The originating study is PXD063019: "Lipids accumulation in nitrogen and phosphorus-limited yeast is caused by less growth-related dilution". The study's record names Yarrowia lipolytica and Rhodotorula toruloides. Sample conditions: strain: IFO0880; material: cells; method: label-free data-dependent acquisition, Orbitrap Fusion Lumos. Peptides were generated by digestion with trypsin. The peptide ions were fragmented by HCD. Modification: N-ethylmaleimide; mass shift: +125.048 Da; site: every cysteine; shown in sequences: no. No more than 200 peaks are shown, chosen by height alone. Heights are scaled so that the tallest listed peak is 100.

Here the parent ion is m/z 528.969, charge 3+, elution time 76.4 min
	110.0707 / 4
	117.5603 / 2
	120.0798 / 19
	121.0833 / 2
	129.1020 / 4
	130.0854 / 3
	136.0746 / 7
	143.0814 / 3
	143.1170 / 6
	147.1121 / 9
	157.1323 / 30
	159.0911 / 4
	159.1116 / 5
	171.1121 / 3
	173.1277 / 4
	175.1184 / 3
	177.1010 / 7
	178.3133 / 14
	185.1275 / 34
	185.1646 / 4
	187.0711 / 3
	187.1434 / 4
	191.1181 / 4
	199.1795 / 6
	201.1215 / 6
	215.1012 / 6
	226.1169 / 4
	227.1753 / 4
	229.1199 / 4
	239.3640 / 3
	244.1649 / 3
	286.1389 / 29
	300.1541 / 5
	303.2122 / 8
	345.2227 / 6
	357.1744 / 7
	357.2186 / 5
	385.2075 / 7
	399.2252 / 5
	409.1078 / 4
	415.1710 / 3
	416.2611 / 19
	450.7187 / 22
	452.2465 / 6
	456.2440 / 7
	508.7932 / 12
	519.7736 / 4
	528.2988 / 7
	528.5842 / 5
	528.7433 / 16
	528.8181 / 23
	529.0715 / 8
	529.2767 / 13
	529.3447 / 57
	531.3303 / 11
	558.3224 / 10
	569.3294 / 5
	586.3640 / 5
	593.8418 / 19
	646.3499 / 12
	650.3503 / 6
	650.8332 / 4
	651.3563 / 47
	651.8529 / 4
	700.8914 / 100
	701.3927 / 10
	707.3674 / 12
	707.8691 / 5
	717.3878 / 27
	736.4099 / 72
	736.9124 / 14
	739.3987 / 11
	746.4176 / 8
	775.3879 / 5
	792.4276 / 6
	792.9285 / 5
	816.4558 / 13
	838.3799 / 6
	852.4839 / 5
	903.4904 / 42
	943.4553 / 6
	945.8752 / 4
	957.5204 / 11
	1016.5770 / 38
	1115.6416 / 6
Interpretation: IAVDAVLSVADLDRK (confidence 99%)
Mods: none
Molecular formula: C69H121N19O23
Share of listed intensity explained: 61%
Bond coverage: 13 of 14
Identified fragments: 129.1020 (y1-H2O+), 130.0854 (y1-NH3+), 143.1170 (internal AV-CO), 147.1121 (y1+), 157.1323 (a2+), 171.1121 (internal AV), 173.1277 (internal LS-CO), 185.1275 (b2+), 187.0711 (internal DA), 201.1215 (internal LS), 215.1012 (internal VD), 229.1199 (internal DL), 286.1389 (internal AVD), 300.1541 (internal ADL), 303.2122 (y2+), 357.1744 (internal AVDA), 385.2075 (internal VDAV), 399.2252 (b4+), 452.2465 (y8++), 508.7932 (y9++), 531.3303 (y4+), 558.3224 (y10++), 569.3294 (b6+), 593.8418 (y11++), 646.3499 (y5+), 651.3563 (y12++), 651.8529 (y12++ 13C), 700.8914 (y13++), 701.3927 (y13++ 13C), 717.3878 (y6+), 736.4099 (y14++), 736.9124 (y14++ 13C), 816.4558 (y7+), 903.4904 (y8+), 1016.5770 (y9+), 1115.6416 (y10+)